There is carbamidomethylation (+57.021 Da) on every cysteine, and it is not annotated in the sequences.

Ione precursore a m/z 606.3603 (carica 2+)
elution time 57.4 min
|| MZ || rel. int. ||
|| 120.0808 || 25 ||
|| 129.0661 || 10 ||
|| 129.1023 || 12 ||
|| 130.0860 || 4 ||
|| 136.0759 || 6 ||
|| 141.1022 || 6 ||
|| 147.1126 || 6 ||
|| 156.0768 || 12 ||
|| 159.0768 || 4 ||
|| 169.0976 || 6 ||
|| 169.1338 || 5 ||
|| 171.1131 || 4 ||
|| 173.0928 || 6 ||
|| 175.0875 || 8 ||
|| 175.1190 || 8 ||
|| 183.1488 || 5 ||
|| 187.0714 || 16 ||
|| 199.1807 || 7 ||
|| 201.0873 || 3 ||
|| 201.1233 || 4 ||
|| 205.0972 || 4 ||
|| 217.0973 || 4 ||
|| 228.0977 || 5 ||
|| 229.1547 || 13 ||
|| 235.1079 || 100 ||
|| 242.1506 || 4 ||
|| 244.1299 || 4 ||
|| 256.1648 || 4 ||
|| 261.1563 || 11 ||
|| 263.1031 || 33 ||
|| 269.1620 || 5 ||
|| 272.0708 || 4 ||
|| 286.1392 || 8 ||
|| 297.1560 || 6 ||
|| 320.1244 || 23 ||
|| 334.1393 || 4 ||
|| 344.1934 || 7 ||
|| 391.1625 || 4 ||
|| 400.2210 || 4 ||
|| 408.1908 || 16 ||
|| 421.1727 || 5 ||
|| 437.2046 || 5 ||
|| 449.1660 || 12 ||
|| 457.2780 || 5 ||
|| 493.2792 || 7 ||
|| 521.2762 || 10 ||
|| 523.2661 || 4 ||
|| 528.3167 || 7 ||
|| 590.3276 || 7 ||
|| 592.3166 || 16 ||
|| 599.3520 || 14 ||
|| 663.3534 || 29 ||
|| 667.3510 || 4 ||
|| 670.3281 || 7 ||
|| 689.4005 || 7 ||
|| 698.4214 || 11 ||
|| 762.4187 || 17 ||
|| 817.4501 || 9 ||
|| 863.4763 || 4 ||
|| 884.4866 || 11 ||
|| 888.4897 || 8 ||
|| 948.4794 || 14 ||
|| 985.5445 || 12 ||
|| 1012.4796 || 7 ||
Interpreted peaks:
- 175.1190: y1 +R
- 590.3276: y5
- 689.4005: y6 +V
- 817.4501: y7 +Q
- 888.4897: y8 +A
- 985.5445: y9 +P
- 493.2792: y9^2
- 400.2210: y7-18^2
- 199.1807: a2
Possible identities:
1. ILPAQVTNSLR, probability 90%
Modifications: none; Monoisotopic mass: 1210.7034 Da; Share of listed intensity explained: 11%; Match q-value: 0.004; Residues the ladder does not order: T7-L10

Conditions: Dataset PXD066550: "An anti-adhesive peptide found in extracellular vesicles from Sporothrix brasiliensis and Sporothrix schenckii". Species sampled: Sporothrix sp. Enzyme: trypsin. These are HCD spectra acquired on Orbitrap Exploris 480.